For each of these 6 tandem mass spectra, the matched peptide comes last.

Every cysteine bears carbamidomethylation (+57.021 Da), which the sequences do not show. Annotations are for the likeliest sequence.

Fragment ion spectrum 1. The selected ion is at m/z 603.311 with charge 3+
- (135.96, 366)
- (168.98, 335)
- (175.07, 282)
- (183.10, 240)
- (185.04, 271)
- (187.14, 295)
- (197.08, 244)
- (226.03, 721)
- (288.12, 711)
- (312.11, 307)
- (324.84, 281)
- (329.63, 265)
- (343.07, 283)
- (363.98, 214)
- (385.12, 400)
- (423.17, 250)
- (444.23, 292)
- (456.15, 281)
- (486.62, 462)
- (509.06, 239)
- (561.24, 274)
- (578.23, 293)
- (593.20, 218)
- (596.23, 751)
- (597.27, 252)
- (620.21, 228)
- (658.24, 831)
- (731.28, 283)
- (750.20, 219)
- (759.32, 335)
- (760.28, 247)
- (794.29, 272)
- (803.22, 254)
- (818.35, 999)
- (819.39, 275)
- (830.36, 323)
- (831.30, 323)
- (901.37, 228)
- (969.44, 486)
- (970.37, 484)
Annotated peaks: 658.24 = y6; 596.23 = b6-H2O; 288.12 = y2; 969.44 = y9; 385.12 = y3-H2O; 759.32 = y7; 175.07 = y1; 456.15 = y4-H2O; 561.24 = y5; 329.63 = y6²⁺; 597.27 = b6-H2O iso1
Matches: {"QTPGTEPQPLTPSADLR": "90%"}

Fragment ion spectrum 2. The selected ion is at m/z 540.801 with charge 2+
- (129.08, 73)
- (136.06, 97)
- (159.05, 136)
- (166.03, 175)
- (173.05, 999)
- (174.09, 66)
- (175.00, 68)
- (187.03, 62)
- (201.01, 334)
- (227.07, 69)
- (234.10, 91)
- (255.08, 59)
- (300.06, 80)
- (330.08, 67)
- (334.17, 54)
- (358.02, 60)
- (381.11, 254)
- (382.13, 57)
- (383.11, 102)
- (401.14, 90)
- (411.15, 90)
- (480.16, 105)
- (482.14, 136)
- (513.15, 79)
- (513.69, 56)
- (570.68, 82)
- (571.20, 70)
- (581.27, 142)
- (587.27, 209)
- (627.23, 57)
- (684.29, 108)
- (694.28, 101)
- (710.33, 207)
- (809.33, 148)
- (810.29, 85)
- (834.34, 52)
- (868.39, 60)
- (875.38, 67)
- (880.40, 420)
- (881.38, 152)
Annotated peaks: 173.05 = a2; 880.40 = y8; 201.01 = b2; 381.11 = y3; 881.38 = y8 iso1; 809.33 = y7; 581.27 = y5; 482.14 = b5-H2O; 480.16 = y4; 694.28 = y6; 234.10 = y2; 810.29 = y7 iso1; 129.08 = y1-H2O; 255.08 = b3-NH3; 382.13 = y3 iso1
Matches: {"SLADITVFSK": "99%"}

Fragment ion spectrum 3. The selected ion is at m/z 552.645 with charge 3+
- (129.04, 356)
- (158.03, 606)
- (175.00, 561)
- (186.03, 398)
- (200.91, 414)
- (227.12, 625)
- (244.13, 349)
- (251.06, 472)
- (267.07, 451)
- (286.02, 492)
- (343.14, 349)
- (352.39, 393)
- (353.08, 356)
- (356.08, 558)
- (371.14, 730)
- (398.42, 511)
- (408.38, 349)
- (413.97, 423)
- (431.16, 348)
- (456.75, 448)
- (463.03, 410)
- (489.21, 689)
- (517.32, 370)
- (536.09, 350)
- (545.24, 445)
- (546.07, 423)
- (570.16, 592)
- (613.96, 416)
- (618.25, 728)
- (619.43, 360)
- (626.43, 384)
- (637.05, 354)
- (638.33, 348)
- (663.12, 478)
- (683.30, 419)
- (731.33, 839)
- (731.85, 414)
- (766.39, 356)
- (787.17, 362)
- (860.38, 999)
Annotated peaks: 860.38 = y7; 731.33 = y6; 618.25 = y5; 489.21 = y4; 158.03 = a2; 570.16 = b6; 267.07 = b3-H2O; 683.30 = b7; 463.03 = b9²⁺; 186.03 = b2; 619.43 = y5 iso1; 129.04 = y1-H2O; 431.16 = y7²⁺
Matches: {"NAVDIGILELEQITK": "99%"}

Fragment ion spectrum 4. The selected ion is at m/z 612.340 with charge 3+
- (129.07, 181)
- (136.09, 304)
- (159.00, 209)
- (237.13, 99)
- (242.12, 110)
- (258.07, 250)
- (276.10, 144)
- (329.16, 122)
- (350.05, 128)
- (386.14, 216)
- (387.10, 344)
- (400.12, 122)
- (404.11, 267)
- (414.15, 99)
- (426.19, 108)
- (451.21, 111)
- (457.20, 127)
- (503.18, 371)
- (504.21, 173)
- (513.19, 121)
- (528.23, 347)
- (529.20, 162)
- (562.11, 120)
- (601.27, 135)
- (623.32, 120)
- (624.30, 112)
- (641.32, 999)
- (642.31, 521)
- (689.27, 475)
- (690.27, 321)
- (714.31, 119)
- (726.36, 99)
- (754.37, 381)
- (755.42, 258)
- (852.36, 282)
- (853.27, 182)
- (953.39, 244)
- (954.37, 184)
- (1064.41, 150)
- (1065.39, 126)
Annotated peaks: 641.32 = b6; 642.31 = b6 iso1; 689.27 = y5; 754.37 = b7; 503.18 = y4; 528.23 = b5; 387.10 = y3-NH3; 136.09 = imm. Y; 852.36 = y6; 404.11 = y3; 258.07 = y2-H2O; 953.39 = y7; 386.14 = y3-H2O; 159.00 = imm. W; 954.37 = y7 iso1; 853.27 = y6 iso1; 129.07 = y1-H2O; 529.20 = b5 iso1; 1064.41 = y8-NH3; 276.10 = y2; 457.20 = b4; 1065.39 = y8-NH3 iso1; 623.32 = b6-H2O
Matches: {"KSQLALIQTYWVQEK": "99%"}

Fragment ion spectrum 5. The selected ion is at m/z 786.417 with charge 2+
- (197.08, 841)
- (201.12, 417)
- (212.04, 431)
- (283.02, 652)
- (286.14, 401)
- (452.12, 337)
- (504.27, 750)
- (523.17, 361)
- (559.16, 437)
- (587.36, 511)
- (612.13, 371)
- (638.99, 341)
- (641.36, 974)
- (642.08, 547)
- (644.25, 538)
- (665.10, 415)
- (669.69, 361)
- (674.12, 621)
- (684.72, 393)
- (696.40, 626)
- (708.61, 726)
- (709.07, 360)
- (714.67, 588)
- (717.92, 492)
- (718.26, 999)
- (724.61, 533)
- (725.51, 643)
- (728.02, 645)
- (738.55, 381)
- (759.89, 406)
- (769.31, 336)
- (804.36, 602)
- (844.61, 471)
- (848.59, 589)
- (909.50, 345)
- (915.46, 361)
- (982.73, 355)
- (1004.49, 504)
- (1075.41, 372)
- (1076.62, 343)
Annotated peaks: 197.08 = b2-H2O; 804.36 = y7; 1004.49 = y9; 286.14 = b3; 1075.41 = y10
Matches: {"LTAPNASLSEQEALK": "90%"}

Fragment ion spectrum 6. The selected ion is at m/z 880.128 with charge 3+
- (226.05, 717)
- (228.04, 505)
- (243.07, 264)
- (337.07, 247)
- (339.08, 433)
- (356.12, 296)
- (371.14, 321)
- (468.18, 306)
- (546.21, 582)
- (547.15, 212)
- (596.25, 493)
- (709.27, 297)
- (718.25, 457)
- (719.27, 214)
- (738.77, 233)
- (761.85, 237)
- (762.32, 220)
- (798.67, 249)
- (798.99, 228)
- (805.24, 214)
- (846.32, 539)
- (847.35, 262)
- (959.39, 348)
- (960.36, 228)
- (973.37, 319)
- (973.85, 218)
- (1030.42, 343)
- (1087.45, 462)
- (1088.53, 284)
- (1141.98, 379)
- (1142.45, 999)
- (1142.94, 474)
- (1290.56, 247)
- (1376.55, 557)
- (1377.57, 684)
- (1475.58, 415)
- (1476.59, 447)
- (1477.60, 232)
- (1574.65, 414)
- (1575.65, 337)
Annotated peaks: 1142.45 = y20²⁺; 546.21 = y4; 1376.55 = y12; 846.32 = y7; 228.04 = b2; 1087.45 = y9; 718.25 = y6; 1476.59 = y13 iso1; 339.08 = b3-NH3; 1475.58 = y13; 1574.65 = y14; 959.39 = y8; 1575.65 = y14 iso1; 973.37 = y17²⁺; 356.12 = b3; 1088.53 = y9 iso1; 847.35 = y7 iso1; 798.67 = y21-H2O³⁺ or y21-NH3³⁺; 761.85 = y20³⁺; 738.77 = y13²⁺; 960.36 = y8 iso1; 719.27 = y6 iso1; 547.15 = y4 iso1
Matches: {"INQPQIEQIVVSSDKLQGDELER": "99%"}

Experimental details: Origin (species): Trichodesmium erythraeum IMS101. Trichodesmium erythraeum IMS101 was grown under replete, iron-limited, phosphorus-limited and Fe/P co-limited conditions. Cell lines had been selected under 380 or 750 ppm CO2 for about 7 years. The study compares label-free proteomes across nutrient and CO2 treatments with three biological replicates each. Sample details: strain: IMS101. Digest: trypsin. Acquisition was done on Orbitrap Fusion. Fragment tolerance: 0.5 m/z.